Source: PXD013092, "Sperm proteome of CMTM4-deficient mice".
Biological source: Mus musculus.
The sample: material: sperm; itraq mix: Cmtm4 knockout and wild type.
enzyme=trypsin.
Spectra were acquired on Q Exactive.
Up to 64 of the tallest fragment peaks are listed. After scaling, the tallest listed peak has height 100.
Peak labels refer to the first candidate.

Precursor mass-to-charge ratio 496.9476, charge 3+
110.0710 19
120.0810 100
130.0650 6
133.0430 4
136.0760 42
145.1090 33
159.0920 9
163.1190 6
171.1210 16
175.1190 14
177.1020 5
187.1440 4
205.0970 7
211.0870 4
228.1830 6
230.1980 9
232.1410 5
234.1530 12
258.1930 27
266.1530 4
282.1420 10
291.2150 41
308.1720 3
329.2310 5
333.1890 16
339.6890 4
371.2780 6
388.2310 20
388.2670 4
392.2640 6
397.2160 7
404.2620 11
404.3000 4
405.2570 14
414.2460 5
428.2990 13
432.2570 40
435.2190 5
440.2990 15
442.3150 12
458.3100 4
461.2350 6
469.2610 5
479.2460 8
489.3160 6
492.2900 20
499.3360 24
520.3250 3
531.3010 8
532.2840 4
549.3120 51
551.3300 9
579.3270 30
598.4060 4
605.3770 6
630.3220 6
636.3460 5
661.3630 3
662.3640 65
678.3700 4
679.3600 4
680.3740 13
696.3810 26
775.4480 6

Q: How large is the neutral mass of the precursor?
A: A neutral mass of 1487.821 Da follows from (m/z − 1.00728) × 3.

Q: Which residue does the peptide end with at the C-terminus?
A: Residue: lysine (K).

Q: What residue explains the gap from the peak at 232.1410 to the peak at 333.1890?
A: It works out to 101.0480, which fits threonine (T) (residue mass 101.0477).

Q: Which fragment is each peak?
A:
291.2150 → y(1)
405.2570 → y(2)
492.2900 → y(3)
549.3120 → y(4)
696.3810 → y(5)
232.1410 → b(1)
333.1890 → b(2)
432.2570 → b(3)
579.3270 → b(4)
680.3740 → b(5)
388.2310 → y(2)-NH3
531.3010 → y(4)-H2O
532.2840 → y(4)-NH3
266.1530 → y(4)-H2O(2+)
678.3700 → y(5)-H2O
679.3600 → y(5)-NH3
339.6890 → y(5)-H2O(2+)
414.2460 → b(3)-H2O
662.3640 → b(5)-H2O
775.4480 → b(6)-H2O
404.2620 → a(3)
551.3300 → a(4)
177.1020 → int(FG-CO)
205.0970 → int(FG)
120.0810 → F immonium
145.1090 → whole tag

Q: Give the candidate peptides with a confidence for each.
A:
- (itraq4)-STVFTIFGSNK(itraq4): confident, 99%

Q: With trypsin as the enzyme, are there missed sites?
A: Zero.

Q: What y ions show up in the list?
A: y1, y2, y3, y4 and y5.